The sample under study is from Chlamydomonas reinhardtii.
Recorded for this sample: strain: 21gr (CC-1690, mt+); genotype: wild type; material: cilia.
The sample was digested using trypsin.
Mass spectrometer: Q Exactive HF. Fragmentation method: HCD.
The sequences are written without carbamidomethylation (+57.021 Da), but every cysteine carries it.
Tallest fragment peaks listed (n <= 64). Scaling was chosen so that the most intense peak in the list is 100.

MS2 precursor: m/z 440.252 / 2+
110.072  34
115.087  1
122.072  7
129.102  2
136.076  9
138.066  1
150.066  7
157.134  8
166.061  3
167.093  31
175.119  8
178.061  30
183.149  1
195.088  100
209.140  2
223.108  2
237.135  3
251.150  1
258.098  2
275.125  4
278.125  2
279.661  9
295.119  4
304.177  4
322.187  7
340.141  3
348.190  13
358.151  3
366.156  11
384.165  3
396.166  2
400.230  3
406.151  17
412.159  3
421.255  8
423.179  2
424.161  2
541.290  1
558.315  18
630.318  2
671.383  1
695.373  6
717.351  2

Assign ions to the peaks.
* 175.12 = y1 +R
* 421.26 = y3 +VF
* 695.37 = y5 +HH
* 348.19 = y5^2
* 322.19 = b3 +AIH
* 558.32 = b5 +HV
* 279.66 = b5^2
* 541.29 = y4-NH3
* 304.18 = b3-H2O
* 157.13 = a2
* 110.07 = immonium H

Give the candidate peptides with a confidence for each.
AIHHVFR (secure, 99%)

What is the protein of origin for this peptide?
Kinesin-like protein KLP1 (KLP1, P46870), residues 117 to 123 (other genes whose proteins hold it: 1).